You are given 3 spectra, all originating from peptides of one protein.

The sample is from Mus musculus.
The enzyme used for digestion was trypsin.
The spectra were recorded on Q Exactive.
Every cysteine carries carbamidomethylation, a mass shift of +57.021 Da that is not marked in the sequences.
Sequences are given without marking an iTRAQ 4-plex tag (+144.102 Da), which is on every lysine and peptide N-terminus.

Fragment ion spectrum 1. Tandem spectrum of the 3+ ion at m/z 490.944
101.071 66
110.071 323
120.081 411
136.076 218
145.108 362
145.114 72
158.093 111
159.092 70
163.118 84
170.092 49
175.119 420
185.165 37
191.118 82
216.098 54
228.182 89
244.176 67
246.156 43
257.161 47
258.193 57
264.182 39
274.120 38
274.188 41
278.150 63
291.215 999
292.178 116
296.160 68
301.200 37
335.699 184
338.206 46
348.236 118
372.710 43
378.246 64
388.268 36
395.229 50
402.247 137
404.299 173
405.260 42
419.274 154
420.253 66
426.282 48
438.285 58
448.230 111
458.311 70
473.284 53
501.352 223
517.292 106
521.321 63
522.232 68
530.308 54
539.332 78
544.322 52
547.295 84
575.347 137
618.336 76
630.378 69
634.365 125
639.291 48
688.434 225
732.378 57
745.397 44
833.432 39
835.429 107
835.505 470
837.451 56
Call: VPPTVTNAVSWR [confident]
Peak identities: 175.119 [y1], 145.108 [cleaved tag], 448.230 [y3], 158.093 [y1-NH3], 547.295 [y4], 539.332 [b4], 618.336 [y5], 159.092 [imm W], 244.176 [b1], 521.321 [b4-H2O], 438.285 [b3], 732.378 [y6], 833.432 [y7]

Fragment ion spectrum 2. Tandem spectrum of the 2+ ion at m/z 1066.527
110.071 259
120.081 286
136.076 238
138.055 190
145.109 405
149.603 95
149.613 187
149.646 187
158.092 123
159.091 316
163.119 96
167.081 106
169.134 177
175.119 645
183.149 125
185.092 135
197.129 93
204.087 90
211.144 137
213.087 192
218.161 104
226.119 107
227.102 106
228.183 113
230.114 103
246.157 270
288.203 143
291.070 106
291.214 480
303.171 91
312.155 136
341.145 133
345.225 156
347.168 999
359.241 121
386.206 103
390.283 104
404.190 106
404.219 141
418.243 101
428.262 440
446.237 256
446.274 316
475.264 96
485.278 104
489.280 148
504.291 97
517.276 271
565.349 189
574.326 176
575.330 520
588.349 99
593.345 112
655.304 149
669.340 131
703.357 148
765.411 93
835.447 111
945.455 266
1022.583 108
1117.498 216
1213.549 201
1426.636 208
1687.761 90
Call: TISFIPPDGDFELMSYR [confident]
Peak identities: 175.119 [y1], 575.330 [b4-H2O], 428.262 [b3-H2O], 145.109 [cleaved tag], 446.274 [b3], 120.081 [imm F], 246.157 [b1], 945.455 [y7], 136.076 [imm Y], 1117.498 [y9], 1426.636 [y12], 565.349 [a4], 669.340 [y5], 158.092 [y1-NH3], 359.241 [b2], 593.345 [b4], 218.161 [a1]

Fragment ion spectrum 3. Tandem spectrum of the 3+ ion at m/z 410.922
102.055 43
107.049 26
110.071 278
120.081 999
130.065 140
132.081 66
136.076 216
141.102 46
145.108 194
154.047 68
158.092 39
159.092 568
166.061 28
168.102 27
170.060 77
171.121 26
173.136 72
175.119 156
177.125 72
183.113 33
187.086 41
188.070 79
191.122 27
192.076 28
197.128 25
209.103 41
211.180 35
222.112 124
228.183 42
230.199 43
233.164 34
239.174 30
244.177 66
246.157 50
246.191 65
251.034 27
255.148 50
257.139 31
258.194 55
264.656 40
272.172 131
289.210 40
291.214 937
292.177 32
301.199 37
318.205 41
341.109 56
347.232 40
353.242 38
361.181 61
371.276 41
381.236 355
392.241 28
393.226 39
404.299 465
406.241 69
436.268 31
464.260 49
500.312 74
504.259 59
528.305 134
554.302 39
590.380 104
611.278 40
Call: VHFLWIK [fairly confident]
Peak identities: 120.081 [imm F], 291.214 [y1], 159.092 [imm W], 404.299 [y2], 381.236 [b2], 110.071 [imm H], 145.108 [cleaved tag], 528.305 [b3], 590.380 [y3], 500.312 [a3], 244.177 [b1], 264.656 [b3²⁺], 353.242 [a2], 191.122 [b2²⁺]

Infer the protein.
AP-1 complex subunit mu-2 (Ap1m2, Q9WVP1).

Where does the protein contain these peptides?
VHFLWIK (55-61), VPPTVTNAVSWR (149-160), TISFIPPDGDFELMSYR (252-268).

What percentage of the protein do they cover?
36 of 423 residues, which is 9%.